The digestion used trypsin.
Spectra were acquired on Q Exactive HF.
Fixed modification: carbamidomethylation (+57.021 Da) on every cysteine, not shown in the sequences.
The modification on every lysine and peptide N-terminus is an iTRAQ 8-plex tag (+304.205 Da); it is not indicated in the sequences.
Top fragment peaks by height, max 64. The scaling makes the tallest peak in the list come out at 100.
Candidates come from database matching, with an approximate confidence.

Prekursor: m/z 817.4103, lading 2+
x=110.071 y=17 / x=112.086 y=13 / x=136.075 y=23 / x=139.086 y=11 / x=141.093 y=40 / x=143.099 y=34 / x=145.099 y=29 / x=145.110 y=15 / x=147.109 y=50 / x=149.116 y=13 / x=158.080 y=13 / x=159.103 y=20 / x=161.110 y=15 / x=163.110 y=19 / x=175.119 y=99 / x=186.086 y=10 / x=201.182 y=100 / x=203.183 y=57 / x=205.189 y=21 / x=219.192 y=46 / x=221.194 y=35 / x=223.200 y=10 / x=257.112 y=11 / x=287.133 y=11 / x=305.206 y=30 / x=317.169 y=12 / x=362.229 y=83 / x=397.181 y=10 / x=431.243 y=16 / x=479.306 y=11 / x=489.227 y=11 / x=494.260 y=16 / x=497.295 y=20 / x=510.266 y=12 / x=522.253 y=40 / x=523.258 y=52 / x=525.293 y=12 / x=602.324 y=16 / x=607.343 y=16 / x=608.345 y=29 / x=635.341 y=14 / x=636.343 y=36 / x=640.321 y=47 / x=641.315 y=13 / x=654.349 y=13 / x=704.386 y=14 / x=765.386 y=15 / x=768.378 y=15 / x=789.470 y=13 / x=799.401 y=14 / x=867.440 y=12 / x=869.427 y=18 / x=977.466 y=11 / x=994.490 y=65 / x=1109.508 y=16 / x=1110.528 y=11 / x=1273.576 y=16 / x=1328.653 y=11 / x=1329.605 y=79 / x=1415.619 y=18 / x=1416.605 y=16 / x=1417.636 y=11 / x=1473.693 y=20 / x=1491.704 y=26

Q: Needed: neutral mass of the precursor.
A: 1632.806 Da, obtained as 2 × (m/z − 1.00728).

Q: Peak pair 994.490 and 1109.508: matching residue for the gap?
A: That is a gap of 115.018, so it matches aspartate (D) (residue mass 115.027).

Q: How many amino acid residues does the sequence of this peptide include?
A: Its length is 11 residues.

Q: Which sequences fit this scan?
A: GYDQTYGQLER - near certain, 99%

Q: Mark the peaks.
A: 112.086 -> R-NH3 immonium, 136.075 -> Y immonium, 175.119 -> y1, 287.133 -> y2-NH3, 362.229 -> b1, 497.295 -> a2, 525.293 -> b2, 602.324 -> y5, 640.321 -> b3, 765.386 -> y6, 768.378 -> b4, 869.427 -> b5, 977.466 -> y8-NH3, 994.490 -> y8, 1109.508 -> y9

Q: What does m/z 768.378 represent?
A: Peak m/z 768.378 -> b4: the first 4 residues (GYDQ), charge 1+.

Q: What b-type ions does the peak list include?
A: b1, b2, b3, b4 and b5.

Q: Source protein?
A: Inosine triphosphate pyrophosphatase (C7M84_010451, A0A423T3Z0), residues 155 to 165.

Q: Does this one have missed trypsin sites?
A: Missed sites: 0.